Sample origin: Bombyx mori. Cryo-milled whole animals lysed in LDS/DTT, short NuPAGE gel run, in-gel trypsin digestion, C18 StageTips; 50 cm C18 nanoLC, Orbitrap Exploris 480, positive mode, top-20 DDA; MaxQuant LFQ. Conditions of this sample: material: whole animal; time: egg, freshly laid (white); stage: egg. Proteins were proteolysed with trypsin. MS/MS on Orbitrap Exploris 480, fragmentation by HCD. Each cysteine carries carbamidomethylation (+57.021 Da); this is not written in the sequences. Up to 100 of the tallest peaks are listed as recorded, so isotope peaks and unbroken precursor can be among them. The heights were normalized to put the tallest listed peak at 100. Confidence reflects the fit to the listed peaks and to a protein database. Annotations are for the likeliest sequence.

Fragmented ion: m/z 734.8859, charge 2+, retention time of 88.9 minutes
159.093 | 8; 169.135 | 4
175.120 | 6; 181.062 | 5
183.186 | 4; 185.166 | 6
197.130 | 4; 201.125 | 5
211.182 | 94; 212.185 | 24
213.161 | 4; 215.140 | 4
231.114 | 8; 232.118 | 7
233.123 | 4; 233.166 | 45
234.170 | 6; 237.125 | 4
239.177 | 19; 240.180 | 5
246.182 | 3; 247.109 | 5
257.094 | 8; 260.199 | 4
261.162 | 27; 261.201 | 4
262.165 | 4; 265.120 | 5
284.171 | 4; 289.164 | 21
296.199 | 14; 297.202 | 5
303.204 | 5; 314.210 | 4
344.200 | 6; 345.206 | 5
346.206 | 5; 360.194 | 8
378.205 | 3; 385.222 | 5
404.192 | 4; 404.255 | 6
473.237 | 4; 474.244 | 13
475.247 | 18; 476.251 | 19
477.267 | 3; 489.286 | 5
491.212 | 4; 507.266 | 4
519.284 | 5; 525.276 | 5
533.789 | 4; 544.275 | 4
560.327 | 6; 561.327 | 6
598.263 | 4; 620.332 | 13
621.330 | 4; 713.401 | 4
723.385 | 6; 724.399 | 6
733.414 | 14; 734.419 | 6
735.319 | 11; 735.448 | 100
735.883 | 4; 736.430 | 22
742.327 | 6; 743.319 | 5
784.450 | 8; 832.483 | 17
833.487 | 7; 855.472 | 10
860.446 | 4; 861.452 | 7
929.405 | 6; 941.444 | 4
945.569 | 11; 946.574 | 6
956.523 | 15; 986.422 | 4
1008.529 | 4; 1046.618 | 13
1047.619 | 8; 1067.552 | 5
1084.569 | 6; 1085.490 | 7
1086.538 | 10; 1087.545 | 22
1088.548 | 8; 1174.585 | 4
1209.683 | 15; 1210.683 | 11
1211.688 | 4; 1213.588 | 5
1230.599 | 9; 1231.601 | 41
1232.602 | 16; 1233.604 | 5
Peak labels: y(2) +VK = 246.182 | y(3) +G = 303.204 | y(4) +W = 489.286 | y(5) +A = 560.327 | y(6) +Y = 723.385 | y(7) +H = 860.446 | y(9) +PE = 1086.538 | y(11) +GS = 1230.599 | b(2) +[Delta:H(2)C(2)]-VI = 239.177 | b(3) +G = 296.199 | a(2) = 211.182 | internal-PEHYA = 598.263 | W immonium = 159.093 | a(2)+i = 212.185 | b(2)+i = 240.180 | b(3)+i = 297.202
Potential peptides:
#1 [Delta:H(2)C(2)]-VIGSPEHYAWGVK (0.75)
#2 something unlisted (0.25)
Neutral mass: 1467.757 Da